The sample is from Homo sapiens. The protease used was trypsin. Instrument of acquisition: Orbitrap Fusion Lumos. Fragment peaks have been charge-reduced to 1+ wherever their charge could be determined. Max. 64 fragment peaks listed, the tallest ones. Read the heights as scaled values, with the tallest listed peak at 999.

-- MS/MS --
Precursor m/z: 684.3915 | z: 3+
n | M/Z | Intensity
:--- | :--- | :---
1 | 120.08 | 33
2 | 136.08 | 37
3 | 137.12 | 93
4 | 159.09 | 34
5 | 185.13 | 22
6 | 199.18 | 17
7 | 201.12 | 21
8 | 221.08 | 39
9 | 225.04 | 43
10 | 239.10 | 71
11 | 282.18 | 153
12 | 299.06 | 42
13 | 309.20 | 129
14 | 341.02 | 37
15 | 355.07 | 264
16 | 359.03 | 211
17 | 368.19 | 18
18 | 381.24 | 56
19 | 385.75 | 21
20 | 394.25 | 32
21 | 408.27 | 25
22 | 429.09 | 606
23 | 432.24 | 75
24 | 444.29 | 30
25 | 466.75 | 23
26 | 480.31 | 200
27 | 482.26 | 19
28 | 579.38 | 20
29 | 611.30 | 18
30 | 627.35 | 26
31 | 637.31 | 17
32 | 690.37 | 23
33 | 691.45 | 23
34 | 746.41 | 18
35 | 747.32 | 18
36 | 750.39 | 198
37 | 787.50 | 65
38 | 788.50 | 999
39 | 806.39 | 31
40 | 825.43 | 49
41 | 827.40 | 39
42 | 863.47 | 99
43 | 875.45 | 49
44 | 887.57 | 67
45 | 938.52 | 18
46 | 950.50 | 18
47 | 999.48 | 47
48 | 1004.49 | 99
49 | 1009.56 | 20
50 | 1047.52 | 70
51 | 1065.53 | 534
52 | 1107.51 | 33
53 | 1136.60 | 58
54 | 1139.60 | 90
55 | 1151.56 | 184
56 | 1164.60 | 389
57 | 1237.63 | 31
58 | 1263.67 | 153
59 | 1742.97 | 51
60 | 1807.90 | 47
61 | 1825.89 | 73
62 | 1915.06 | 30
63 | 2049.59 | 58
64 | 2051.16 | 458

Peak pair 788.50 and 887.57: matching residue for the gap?
The two peaks differ by 99.07; this matches valine (V), residue mass 99.07.

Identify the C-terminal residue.
Lysine, symbol K.

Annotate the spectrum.
y3+: 309.20
y4+: 408.27
y6+: 691.45
y7+: 788.50
y8+: 887.57
y8++: 444.29
y18+: 1915.06
b6+: 637.31
b7+: 750.39
b8+: 863.47
b8++: 432.24
b9+: 950.50
b10+: 1065.53
b11+: 1164.60
b12+: 1263.67
b16+: 1742.97
y1-H2O+: 137.12
b9-H2O++: 466.75
b10-H2O+: 1047.52
a11+: 1136.60
p+: 2051.16
int(LS): 201.12
int(PFK(+8.01)): 381.24
int(VPFK(+8.01)): 480.31
imm. F: 120.08

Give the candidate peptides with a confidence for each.
1. K(+8.01)AQDEGLLSDVVPFK(+8.01)VPGK(+8.01) (confident, 99%)

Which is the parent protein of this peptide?
Trifunctional enzyme subunit beta, mitochondrial (HADHB, P55084), residues 254 to 272.